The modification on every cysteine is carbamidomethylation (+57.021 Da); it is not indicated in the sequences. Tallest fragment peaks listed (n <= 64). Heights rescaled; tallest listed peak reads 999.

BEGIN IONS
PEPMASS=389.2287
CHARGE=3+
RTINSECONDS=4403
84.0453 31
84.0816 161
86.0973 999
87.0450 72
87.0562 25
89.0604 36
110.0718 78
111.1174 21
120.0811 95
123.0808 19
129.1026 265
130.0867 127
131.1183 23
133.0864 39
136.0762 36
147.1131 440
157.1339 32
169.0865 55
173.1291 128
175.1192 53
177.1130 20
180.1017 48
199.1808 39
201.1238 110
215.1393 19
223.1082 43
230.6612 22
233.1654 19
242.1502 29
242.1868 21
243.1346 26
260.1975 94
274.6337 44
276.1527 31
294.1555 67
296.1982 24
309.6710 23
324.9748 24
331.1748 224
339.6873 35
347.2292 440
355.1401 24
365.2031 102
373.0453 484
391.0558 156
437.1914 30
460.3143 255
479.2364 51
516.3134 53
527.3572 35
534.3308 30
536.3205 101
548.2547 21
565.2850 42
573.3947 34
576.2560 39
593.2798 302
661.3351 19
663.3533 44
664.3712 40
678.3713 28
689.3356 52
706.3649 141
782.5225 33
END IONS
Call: GVHAGGNLISLK
Confidence in the match: 99%
Monoisotopic mass: 1164.6615 Da
Precursor error: +2.4 ppm
Matched intensity: 63%
Backbone bonds with an ion: 7 of 11
From protein: tRNA pseudouridine synthase 1 (PUS1, Q12211)
Protein positions: 136-147
Order not shown by the fragments: G1-H3, A4-G6
Fragment annotation: 84.08 imm K-17, 86.10 imm L/I, 87.06 imm N, 110.07 imm H, 129.10 a(2), 130.09 y(1)-17, 147.11 y(1), 173.13 internal IS-28, 201.12 internal IS, 230.66 y(4)^2, 242.19 y(2)-18, 260.20 y(2), 294.16 b(3), 347.23 y(3), 460.31 y(4), 479.24 b(6), 565.29 a(7), 573.39 y(5), 576.26 b(7)-17, 593.28 b(7), 678.37 a(8), 689.34 b(8)-17, 706.36 b(8)

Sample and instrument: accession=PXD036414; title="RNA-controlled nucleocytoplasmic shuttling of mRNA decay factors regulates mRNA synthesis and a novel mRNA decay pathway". The sample comes from Saccharomyces cerevisiae. Experimental condition: treatment: anti-FLAG pull-down (bait Xrn1-FLAG); extract: SDS-PAGE in-gel tryptic digest. Proteins were subjected to digestion with trypsin. Mass spectrometer Q Exactive, fragmentation HCD.